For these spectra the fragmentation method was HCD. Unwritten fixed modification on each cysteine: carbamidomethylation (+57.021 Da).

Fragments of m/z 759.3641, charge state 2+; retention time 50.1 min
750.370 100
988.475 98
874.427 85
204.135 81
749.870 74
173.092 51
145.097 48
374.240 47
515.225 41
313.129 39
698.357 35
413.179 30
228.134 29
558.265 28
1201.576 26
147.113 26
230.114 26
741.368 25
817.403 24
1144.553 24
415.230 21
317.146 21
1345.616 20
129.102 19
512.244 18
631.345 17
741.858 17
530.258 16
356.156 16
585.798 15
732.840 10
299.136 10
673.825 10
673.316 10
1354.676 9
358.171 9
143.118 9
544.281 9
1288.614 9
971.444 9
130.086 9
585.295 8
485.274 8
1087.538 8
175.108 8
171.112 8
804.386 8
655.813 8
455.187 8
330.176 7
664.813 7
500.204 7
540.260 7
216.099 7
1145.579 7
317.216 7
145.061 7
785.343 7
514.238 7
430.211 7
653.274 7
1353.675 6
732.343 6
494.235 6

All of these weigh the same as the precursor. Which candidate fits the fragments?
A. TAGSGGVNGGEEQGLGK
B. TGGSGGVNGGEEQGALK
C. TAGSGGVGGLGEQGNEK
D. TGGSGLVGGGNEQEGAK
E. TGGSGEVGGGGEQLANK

A

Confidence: high
Peak annotations:
129.102  y1-H2O
130.086  y1-NH3
143.118  internal-GL-CO
145.061  internal-GS
145.097  a2
147.113  y1
171.112  internal-GL
173.092  b2
204.135  y2
216.099  internal-AGS
228.134  internal-GLG
230.114  b3
299.136  b4-H2O
317.146  b4
317.216  y3
356.156  b5-H2O
374.240  y4
413.179  b6-H2O
485.274  y5-NH3
512.244  b7-H2O
530.258  b7
544.281  y11^2+
631.345  y6
664.813  y15-NH3^2+
673.316  y15^2+
817.403  y8
874.427  y9
971.444  y10-NH3
988.475  y10
1087.538  y11
1144.553  y12
1201.576  y13
1288.614  y14